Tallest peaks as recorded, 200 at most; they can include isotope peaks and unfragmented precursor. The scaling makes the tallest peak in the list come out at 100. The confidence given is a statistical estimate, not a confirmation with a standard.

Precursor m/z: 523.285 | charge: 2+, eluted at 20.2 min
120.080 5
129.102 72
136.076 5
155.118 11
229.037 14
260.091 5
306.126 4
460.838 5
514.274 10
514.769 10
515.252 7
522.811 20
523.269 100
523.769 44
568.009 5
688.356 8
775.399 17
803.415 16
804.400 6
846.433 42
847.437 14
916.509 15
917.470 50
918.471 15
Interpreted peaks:
688.356 y6+
775.399 y7+
846.433 y8+
917.470 y9+
514.274 prec-H2O++
514.769 prec-NH3++
847.437 y8+ isotope
918.471 y9+ isotope
Candidate: KAASAAREEL 90%
Modified residues: none
Explained intensity: 33%
Bond coverage: 4 of 9
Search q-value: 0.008
Protein: Lamin-B2 (LMNB2, Q03252)
Position in protein: 298-307

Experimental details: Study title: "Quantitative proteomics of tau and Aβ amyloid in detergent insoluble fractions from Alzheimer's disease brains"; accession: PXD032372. organism=Homo sapiens. Sample details: material: frontal cortex; clinical group: Alzheimer's disease. The enzyme used for digestion was Lys-N. The peptide ions were fragmented by HCD; the mass spectrometer was Orbitrap Eclipse.